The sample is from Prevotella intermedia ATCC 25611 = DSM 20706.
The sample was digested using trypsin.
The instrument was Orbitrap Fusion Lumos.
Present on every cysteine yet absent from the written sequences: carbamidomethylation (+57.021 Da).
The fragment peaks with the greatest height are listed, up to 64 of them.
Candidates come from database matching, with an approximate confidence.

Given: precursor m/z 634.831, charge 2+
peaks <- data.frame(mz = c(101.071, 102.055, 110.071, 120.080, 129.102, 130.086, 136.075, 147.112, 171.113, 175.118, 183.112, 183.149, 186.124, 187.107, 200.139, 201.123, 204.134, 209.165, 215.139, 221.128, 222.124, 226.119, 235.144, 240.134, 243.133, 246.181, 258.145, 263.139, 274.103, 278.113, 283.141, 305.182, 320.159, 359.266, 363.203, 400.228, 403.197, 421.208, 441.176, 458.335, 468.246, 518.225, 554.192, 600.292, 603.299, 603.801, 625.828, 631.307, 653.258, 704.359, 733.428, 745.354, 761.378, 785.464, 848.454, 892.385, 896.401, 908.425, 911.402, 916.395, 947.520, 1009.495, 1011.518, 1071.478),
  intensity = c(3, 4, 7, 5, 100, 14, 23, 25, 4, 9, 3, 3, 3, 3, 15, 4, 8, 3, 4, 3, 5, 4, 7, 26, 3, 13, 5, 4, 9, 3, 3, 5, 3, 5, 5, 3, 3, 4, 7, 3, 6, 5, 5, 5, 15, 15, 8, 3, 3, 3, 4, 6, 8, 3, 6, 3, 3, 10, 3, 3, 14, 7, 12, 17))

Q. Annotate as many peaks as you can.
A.
y1 +K: 147.112
y2 +V: 246.181
y3 +I: 359.266
y4 +V: 458.335
y6 +QM[+15.9949]: 733.428
y7 +D: 848.454
y8 +Y: 1011.518
b2 +EK: 258.145
b3 +Y: 421.208
y1-H2O: 129.102
y1-NH3: 130.086
y8-CH4SO: 947.520
b2-H2O: 240.134
b3-H2O: 403.197
b4-H2O: 518.225
b7-H2O: 892.385
a1: 102.055
precursor-H2O(2+): 625.828
internal YDQM[+15.9949]: 554.192
imm(Q): 101.071
imm(Y): 136.075

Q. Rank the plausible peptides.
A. EKYDQM[+15.9949]VIVK
Assignment confidence: 99%

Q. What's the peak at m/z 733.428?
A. What appears at m/z 733.428 is y6, namely the last 6 residues (QMVIVK), charge 1+.

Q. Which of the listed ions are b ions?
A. b2 and b3.

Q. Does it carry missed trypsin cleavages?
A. 1 found, after K2.

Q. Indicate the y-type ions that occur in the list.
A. y1, y2, y3, y4, y6, y7 and y8.